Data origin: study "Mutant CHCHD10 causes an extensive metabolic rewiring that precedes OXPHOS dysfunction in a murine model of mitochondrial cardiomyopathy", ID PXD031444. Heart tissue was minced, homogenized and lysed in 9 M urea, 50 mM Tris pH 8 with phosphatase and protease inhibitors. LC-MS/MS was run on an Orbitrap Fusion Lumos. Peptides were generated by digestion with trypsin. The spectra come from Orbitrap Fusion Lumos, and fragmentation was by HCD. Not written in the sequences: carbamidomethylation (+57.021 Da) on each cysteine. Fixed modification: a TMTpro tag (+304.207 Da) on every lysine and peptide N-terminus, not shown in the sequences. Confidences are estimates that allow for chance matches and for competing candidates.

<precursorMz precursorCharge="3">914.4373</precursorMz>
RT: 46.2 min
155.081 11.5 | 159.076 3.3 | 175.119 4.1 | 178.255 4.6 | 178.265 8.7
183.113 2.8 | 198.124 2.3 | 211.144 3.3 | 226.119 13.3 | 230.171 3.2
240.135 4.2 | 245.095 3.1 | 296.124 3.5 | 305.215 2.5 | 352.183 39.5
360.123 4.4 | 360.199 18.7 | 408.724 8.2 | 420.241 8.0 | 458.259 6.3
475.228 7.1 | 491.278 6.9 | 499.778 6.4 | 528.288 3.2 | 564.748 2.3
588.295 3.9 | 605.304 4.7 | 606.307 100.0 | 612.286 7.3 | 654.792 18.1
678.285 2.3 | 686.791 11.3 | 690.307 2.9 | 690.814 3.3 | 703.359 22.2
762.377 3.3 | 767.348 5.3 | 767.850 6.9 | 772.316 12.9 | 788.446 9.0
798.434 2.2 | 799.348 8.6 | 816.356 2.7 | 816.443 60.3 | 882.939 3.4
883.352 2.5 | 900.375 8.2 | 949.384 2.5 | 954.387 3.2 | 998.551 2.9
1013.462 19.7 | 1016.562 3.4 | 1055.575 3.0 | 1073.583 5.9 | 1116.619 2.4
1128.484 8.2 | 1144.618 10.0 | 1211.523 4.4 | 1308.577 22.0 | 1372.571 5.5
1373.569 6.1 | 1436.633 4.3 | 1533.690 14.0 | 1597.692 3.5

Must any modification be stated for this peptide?
Yes - oxidation on M14.

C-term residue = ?
That is arginine (R).

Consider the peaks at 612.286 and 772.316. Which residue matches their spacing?
Observed 160.030, residue mass 160.031, matched to cysteine (C) with carbamidomethylation.

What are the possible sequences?
DADPLVTGAPGAPM(ox)DLQCHDANR
Chance of being right: 99%
Alternatives: nothing close

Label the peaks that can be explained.
606.307 [b3], 816.443 [b5], 703.359 [b4], 1308.577 [y11-CH4SO], 1013.462 [y8], 360.199 [y3], 654.792 [y11-CH4SO²⁺], 1533.690 [y14-CH4SO], 226.119 [int. GAP], 772.316 [y6], 155.081 [int. PG], 686.791 [y11²⁺], 1144.618 [b9], 788.446 [a5], 799.348 [y14²⁺], 900.375 [y7], 1128.484 [y9], 420.241 [b1], 612.286 [y5], 475.228 [y4], 767.850 [y14-CH4SO²⁺ isotope], 491.278 [b2], 1373.569 [y11 isotope], 1073.583 [b8], 1372.571 [y11], 767.348 [y14-CH4SO²⁺], 1211.523 [y10-CH4SO], 360.123 [int. PM(ox)D], 1436.633 [y13-CH4SO], 175.119 [y1], 588.295 [b3-H2O], 1597.692 [y14], 1016.562 [b7], 159.076 [int. TG], 211.144 [int. PL], 245.095 [int. PM(ox)], 1055.575 [b8-H2O], 998.551 [b7-H2O], 883.352 [y7-NH3], 305.215 [whole tag], 1116.619 [a9], 564.748 [y9²⁺], 678.285 [y11-NH3²⁺], 798.434 [b5-H2O]

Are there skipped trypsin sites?
Count: 0.

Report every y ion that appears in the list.
y1, y3, y4, y5, y6, y7, y8, y9, y11 and y14.

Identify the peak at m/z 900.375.
m/z 900.375: y7, the last 7 residues (QCHDANR), charge 1+.